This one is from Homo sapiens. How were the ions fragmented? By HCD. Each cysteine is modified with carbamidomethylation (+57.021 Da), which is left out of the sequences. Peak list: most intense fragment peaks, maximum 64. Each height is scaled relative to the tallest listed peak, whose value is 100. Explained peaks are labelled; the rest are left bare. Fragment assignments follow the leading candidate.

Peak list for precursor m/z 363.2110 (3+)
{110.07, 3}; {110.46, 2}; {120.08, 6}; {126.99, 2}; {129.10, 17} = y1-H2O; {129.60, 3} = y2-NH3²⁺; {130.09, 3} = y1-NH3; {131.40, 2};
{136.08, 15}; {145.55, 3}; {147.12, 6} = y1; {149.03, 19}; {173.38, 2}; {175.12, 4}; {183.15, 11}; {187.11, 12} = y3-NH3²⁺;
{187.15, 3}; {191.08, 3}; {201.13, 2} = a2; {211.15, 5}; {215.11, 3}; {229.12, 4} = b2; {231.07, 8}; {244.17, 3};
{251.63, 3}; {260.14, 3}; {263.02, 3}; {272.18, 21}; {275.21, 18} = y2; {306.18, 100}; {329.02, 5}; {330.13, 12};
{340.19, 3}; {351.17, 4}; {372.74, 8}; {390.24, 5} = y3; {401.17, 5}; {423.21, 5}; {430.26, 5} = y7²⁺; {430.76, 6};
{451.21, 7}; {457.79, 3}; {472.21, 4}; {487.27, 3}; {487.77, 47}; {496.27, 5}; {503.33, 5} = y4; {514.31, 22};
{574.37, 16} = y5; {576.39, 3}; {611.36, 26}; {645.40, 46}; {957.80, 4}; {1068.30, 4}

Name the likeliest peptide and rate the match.
1) IDERAIN(+0.98)KK: 0.99

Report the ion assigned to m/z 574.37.
The identity of the m/z 574.37 peak is y5: the last 5 residues (AINKK), charge 1+.

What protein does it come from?
Plastin-1 (PLS1, Q14651), residues 177 to 185 (shared; other genes: 1).